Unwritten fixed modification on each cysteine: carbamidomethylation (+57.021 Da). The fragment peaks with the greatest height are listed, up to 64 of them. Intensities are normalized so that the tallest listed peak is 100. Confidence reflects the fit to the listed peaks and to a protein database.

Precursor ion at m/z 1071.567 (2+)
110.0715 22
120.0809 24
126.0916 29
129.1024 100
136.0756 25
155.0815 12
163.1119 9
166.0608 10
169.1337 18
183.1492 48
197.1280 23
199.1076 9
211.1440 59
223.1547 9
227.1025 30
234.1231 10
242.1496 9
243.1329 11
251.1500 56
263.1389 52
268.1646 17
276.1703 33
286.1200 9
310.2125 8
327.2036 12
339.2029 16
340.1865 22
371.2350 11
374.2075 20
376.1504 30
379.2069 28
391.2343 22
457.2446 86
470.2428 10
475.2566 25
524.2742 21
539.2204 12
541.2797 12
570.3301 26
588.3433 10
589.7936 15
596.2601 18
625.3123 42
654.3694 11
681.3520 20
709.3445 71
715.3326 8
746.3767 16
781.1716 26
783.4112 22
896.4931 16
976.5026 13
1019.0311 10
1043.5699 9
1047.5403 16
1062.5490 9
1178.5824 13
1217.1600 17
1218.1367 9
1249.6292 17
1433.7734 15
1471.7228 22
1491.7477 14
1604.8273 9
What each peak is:
263.14	y(2)
391.23	y(3)
1433.77	y(12)
251.15	b(2)
379.21	b(3)
596.26	b(5)
709.34	b(6)
976.50	b(8)
1047.54	b(9)
524.27	b(9)(2+)
1178.58	b(10)
589.79	b(10)(2+)
625.31	b(11)(2+)
1491.75	b(13)
746.38	b(13)(2+)
1604.83	b(14)
374.21	y(3)-NH3
223.15	a(2)
681.35	a(6)
268.16	int GLP
339.20	int PK(ac)A
470.24	int PK(ac)AM
541.28	int PK(ac)AMA
110.07	immonium H
120.08	immonium F
126.09	immonium K(ac)-NH3
Top candidate: LHQCGLPK(ac)AMALELFKPF
Estimated probability: 99%
Elemental formula: C100H156N24O24S2; Calculated mass: 2141.1166 Da; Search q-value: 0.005; Protein: DNA-directed RNA polymerase subunit beta' (rpoC, Q8CJT1); Position in protein: 438-455; Protein's organism: Streptomyces coelicolor; Specificity: one end was not made by the enzyme; Order not fixed by the main ion series: L1-H2, C4-G5, P7-K8, L12-E13, P17-F18

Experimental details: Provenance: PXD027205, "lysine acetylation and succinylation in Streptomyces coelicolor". The sample was taken from Streptomyces coelicolor. Conditions of this sample: strain: M145; material: mycelium cells; medium: TSB with 50 mM glucose; time: log phase, 2 days. Enzyme: trypsin. The instrument was Q Exactive HF-X, and the fragmentation method was HCD.